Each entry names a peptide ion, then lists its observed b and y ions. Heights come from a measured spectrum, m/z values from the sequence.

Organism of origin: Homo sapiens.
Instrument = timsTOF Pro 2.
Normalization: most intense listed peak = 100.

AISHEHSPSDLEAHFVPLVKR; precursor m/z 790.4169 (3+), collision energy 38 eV
409.22	26	b4
498.31	36	y8 2+
533.83	44	y9 2+
538.26	29	b5
587.78	100	b11 2+
612.42	27	y5
675.32	42	b6
756.35	56	b14 2+
762.35	58	b7
847.96	53	y15 2+
858.56	39	y7
916.49	49	y16 2+
995.61	43	y8
1303.59	34	b12

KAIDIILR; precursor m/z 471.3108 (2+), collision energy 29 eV
288.20	31	y2
313.22	23	b3
401.29	42	y3
428.25	45	b4
514.37	50	y4
541.33	5	b5
629.40	56	y5
742.48	100	y6
813.52	62	y7

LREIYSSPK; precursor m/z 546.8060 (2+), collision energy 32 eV
244.17	72	y2
418.23	69	y4
512.32	100	b4
581.29	65	y5
675.38	53	b5
694.38	58	y6
762.41	31	b6
823.42	10	y7
849.45	65	b7